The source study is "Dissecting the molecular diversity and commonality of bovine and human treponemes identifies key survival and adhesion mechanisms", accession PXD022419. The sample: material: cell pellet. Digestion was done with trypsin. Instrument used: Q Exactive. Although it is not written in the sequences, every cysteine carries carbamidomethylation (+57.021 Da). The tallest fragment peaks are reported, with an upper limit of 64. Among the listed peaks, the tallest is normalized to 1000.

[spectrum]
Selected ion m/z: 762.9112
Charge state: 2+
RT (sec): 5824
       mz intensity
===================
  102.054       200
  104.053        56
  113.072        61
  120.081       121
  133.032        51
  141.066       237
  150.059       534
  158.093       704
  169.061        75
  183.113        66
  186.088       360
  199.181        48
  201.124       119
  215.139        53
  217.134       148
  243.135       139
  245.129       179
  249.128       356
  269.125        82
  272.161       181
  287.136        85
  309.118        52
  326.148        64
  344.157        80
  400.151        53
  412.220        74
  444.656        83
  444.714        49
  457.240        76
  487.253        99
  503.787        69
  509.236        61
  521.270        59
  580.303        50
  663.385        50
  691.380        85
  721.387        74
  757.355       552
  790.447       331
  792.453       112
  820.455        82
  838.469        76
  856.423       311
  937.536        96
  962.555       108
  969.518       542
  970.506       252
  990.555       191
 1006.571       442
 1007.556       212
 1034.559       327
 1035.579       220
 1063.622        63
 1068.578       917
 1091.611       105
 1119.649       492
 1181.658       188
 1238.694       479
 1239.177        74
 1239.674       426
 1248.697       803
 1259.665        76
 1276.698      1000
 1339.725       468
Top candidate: NATGLVIVPFLEVM plus a sodium ion in place of a proton (+21.982 Da), site not determined, 90%
Protein match: Arginine--tRNA ligase (argS, A0AA87TEW0)
Protein positions: 574-587
Peaks accounted for: 1276.698 [b12], 1068.578 [y9], 1248.697 [a12], 158.093 [a2], 757.355 [y6], 969.518 [y8], 150.059 [y1], 1238.694 [y11], 1339.725 [y12], 186.088 [b2], 249.128 [y2], 856.423 [y7], 1181.658 [y10], 272.161 [internal-TGL], 245.129 [internal-PF], 217.134 [internal-PF-CO], 120.081 [imm(F)], 287.136 [b3], 269.125 [b3-H2O], 344.157 [b4], 1259.665 [b12-NH3], 457.240 [b5], 169.061 [b2-NH3], 326.148 [b4-H2O], 509.236 [internal-PFLE[Cation:Na]], 104.053 [imm(M)], 400.151 [y3]